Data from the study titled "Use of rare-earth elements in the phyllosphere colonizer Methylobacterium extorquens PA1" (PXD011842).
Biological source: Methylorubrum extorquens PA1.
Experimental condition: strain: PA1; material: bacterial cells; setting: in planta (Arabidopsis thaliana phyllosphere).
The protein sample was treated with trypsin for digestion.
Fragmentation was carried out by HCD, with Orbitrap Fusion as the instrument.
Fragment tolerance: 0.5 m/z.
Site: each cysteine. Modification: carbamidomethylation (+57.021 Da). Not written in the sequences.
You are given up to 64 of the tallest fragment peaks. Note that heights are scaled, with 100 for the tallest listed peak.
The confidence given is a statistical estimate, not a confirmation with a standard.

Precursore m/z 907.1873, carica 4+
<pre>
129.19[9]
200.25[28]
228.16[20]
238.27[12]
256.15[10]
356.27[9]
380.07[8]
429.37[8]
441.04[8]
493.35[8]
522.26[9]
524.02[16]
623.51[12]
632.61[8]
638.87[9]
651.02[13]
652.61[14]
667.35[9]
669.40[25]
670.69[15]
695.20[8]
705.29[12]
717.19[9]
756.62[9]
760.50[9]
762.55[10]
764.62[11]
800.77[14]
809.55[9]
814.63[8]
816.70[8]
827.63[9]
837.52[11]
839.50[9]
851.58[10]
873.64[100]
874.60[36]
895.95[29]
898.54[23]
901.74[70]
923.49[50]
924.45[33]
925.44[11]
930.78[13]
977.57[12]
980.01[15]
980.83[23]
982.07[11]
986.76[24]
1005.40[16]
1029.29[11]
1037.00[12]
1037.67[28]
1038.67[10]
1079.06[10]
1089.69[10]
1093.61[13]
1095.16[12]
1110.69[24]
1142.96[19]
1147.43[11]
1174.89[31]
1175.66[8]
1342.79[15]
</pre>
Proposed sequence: NLAGGQQPASPGTVGAM(+15.99)NNVGAGQGVGNKPGSDQTSSAK, probability 98%
Matched intensity: 44%
Backbone bonds with an ion: 17 of 38
Source protein: Exopolysaccharide production protein YjbE (BK022_15175, A0A1S1P7Y3)
Species: Methylorubrum extorquens
Precursor neutral mass: 3624.720 Da
Order not fixed by the main ion series: N1-L2, A3-G4, G5-Q7, P8-A9, P11-T13, N19-V20, G21-A22, G23-V26, G27-K29, G31-Q34, T35-K39
Annotation:
<pre>
129.19[9] y1-H2O
200.25[28] a2 or y2-H2O
228.16[20] b2
238.27[12] unassigned
256.15[10] unassigned
356.27[9] b4
380.07[8] unassigned
429.37[8] unassigned
441.04[8] y9++
493.35[8] y5
522.26[9] unassigned
524.02[16] unassigned
623.51[12] unassigned
632.61[8] unassigned
638.87[9] y13++
651.02[13] unassigned
652.61[14] unassigned
667.35[9] unassigned
669.40[25] b7
670.69[15] unassigned
695.20[8] unassigned
705.29[12] unassigned
717.19[9] unassigned
756.62[9] unassigned
760.50[9] unassigned
762.55[10] unassigned
764.62[11] y24+++
800.77[14] unassigned
809.55[9] y17++ or a9
814.63[8] unassigned
816.70[8] y26+++
827.63[9] unassigned
837.52[11] b9
839.50[9] unassigned
851.58[10] unassigned
873.64[100] y19++
874.60[36] unassigned
895.95[29] unassigned
898.54[23] unassigned
901.74[70] y29+++
923.49[50] unassigned
924.45[33] unassigned
925.44[11] unassigned
930.78[13] y30+++
977.57[12] y10
980.01[15] y21++
980.83[23] unassigned
982.07[11] unassigned
986.76[24] y32+++
1005.40[16] b22++
1029.29[11] unassigned
1037.00[12] y22++
1037.67[28] unassigned
1038.67[10] unassigned
1079.06[10] unassigned
1089.69[10] unassigned
1093.61[13] unassigned
1095.16[12] unassigned
1110.69[24] y23++
1142.96[19] unassigned
1147.43[11] unassigned
1174.89[31] y25++
1175.66[8] unassigned
1342.79[15] unassigned
</pre>